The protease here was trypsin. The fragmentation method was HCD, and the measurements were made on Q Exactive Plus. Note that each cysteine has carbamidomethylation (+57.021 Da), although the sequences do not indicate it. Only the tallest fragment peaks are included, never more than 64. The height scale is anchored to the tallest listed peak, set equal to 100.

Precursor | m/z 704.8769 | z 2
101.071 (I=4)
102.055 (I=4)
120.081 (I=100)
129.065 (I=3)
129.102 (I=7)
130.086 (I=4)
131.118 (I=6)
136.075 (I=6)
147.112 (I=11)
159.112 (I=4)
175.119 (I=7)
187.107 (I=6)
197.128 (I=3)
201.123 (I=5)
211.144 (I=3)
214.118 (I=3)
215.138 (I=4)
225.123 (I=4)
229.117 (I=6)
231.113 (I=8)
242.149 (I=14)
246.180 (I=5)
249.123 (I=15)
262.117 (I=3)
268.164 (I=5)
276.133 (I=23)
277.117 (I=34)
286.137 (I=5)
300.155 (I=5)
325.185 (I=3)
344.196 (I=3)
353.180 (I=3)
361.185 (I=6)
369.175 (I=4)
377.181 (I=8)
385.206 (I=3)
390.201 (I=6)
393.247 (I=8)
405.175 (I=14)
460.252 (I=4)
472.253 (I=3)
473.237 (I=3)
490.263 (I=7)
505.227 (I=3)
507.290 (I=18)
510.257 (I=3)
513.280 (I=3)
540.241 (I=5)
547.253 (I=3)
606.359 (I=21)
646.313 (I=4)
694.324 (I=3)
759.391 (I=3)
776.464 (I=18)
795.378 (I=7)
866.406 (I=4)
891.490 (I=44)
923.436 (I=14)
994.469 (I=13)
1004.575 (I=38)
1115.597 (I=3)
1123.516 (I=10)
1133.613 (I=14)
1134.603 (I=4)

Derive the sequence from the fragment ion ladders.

Precursor m/z 704.8769, charge 2+, neutral mass 1407.739 Da.

We read the y series from the C-terminus, starting from water plus a proton (19.018):
y1 147.112: +128.094 = K
y2 246.180: +99.068 = V
y3 393.247: +147.067 = F
y4 507.290: +114.043 = N
y5 606.359: +99.069 = V
y7 776.464: +170.105 = a gap, perhaps A + V, or G + L/I
y8 891.490: +115.026 = D
y9 1004.575: +113.085 = L/I
y10 1133.613: +129.038 = E
From the last y ion to the whole peptide (MH+): 275.13 = a gap, perhaps F + Q, or K + M(+15.99)

The b series goes from the N-terminus, and its starting value is a proton (1.007):
b ion 129.065: +128.058 = a gap, perhaps Q, or A + G
b ion 276.133: +147.068 = F
b ion 405.175: +129.042 = E

Together the steps give <gap 128.058>FELD<gap 170.105>VNFVK, with each open stretch written as its mass. L = Leu or Ile.

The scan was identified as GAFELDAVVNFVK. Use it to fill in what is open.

The gap of 128.058 is GA, calculated 128.059.
The gap of 170.105 is AV, calculated 170.106.
Total: 1407.740 Da calculated, 1407.739 Da from the precursor.

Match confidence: confident, 99%
Peak assignments: a2 (101.071); Imm-E (102.055); Imm-F (120.081); b2 (129.065); y1-H2O (129.102); y1-NH3 (130.086); y1 (147.112); int(LD-CO) (201.123); int(VN) (214.118); int(LD) (229.117); y2 (246.180); int(FE-CO) (249.123); int(NF) (262.117); b3 (276.133); int(FE) (277.117); int(DAV) (286.137); int(LDA) (300.155); int(VNF) (361.185); a4 (377.181); int(DAVV) (385.206); int(FEL) (390.201); y3 (393.247); b4 (405.175); int(VVNF) (460.252); y4-NH3 (490.263); int(FELD) (505.227); y4 (507.290); y5 (606.359); y7 (776.464); y8 (891.490); y9 (1004.575); y10-H2O (1115.597); y10 (1133.613)
Probable second peptide in the scan: VSVEAGATFGWER (2+, m/z 704.85): y1 (175.119); b2 (187.107); y5 (694.324); y6 (795.378); y7 (866.406); y8 (923.436); y9 (994.469); y10 (1123.516)